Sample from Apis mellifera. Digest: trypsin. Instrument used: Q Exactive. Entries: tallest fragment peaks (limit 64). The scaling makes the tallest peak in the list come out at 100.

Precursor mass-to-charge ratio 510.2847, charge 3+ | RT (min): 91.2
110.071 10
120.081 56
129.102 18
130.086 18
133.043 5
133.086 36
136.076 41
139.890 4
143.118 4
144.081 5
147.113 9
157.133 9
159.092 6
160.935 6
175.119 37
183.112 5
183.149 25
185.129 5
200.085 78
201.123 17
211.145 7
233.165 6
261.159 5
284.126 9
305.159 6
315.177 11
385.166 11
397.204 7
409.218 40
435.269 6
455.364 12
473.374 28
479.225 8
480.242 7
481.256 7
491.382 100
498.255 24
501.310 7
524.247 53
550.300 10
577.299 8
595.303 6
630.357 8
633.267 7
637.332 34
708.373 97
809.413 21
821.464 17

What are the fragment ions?
175.12  y1 +R
409.22  y3 +SF
524.25  y4 +D
637.33  y5 +I
708.37  y6 +A
630.36  y11++
385.17  b4
498.26  b5 +L
595.30  b6 +P
821.46  b8 +LI
305.16  y2-NH3
480.24  b5-H2O
577.30  b6-H2O
157.13  internal-IA-CO
183.15  internal-LP-CO
185.13  internal-IA
211.15  internal-LP
284.13  internal-PAD
120.08  immonium F

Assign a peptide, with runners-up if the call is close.
TPADLPLIAIDSFR
Est. probability: 99%

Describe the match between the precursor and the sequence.
The error is +1.7 ppm relative to the theoretical m/z of 510.2838.

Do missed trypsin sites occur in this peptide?
None present.